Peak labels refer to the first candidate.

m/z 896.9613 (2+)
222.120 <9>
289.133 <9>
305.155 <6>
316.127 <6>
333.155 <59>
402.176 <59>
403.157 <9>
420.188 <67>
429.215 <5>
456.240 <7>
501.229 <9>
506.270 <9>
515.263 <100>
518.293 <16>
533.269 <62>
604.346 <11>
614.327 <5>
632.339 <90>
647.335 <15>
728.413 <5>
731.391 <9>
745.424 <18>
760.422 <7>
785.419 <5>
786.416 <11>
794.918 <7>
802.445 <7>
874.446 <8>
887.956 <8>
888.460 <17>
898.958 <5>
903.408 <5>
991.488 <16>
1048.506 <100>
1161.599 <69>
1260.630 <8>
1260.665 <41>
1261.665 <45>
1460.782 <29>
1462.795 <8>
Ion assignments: 518.293: y4 | 647.335: y5 | 760.422: y6 | 991.488: y8 | 1048.506: y9 | 1161.599: y10 | 1260.665: y11 | 1460.782: y13 | 794.918: y14 2+ | 333.155: b2 | 420.188: b3 | 533.269: b4 | 632.339: b5 | 745.424: b6 | 802.445: b7 | 786.416: y14-NH3 2+ | 316.127: b2-NH3 | 402.176: b3-H2O | 403.157: b3-NH3 | 515.263: b4-H2O | 614.327: b5-H2O | 785.419: b7-NH3 | 604.346: a5 | 887.956: precursor-H2O 2+ | 888.460: precursor-NH3 2+ | 501.229: int EDQK | 1261.665: y11 M+1
Call: (+57.02)-FQSIVIGC(+57.02)ALEDQKK (highly likely, 90%)
Modified residues: carbamidomethylation on the N-terminus and carbamidomethylation on C8
Molecular formula: C78H129N21O25S
Calculated monoisotopic mass: 1791.9189 Da
Error: -6.1 ppm
Bond coverage: 10 of 14
Protein: BAG family molecular chaperone regulator 2 (BAG2, O95816)
Location: 155-169
Taxon: Homo sapiens
Order taken from the database: C8-A9, D12-K15

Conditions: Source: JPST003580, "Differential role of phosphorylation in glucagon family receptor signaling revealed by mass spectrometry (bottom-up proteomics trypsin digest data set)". The sample comes from Homo sapiens. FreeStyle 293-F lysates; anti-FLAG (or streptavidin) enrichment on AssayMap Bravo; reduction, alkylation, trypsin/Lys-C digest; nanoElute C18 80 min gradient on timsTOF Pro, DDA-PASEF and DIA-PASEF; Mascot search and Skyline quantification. The sample: strain: FreeStyle 293-F; material: cells; treatment: vehicle (DMSO); time: 10 min. The protease here was trypsin.